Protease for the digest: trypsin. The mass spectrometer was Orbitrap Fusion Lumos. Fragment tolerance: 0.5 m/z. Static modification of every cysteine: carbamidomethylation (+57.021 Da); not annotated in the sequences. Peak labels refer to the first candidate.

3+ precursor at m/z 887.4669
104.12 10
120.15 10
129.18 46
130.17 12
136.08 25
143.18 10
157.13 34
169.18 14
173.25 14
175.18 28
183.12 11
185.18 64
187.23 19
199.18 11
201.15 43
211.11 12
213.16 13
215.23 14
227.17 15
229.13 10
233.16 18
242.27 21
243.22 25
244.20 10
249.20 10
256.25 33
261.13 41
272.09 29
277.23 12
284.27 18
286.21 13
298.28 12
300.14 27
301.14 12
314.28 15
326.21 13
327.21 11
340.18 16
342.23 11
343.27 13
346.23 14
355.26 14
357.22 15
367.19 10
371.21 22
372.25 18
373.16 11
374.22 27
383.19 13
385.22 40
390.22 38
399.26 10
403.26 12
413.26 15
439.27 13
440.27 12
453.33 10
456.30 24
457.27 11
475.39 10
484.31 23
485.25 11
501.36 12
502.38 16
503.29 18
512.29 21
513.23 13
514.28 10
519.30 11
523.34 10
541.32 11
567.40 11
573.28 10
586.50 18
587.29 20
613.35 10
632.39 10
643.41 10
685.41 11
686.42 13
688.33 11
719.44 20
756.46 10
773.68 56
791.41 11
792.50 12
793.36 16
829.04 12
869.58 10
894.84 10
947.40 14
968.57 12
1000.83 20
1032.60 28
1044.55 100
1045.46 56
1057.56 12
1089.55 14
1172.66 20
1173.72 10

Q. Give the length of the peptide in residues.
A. Its length is 24 residues.

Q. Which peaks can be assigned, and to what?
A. 136.08 = imm(Y), 157.13 = a2 or y1-H2O, 175.18 = y1, 185.18 = b2, 256.25 = b3, 357.22 = a4, 367.19 = b4-H2O, 385.22 = b4, 403.26 = y3, 456.30 = a5, 484.31 = b5, 643.41 = y12²⁺, 688.33 = b12²⁺, 773.68 = y14²⁺, 791.41 = y7, 1032.60 = y18²⁺, 1044.55 = y10, 1045.46 = y10 iso1, 1172.66 = y11, 1173.72 = y11 iso1

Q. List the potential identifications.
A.
1. LAAEVLEM[Oxidation]IEPYIKPGVTTGELDR	99%

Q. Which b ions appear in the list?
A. b2, b3, b4, b5 and b12.

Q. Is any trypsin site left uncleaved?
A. Missed sites: 0.

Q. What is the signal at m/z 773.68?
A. Identity of m/z 773.68: y14²⁺ - the last 14 residues (PYIKPGVTTGELDR), charge 2+.

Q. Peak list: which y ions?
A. y1, y3, y7, y10, y11, y12, y14 and y18.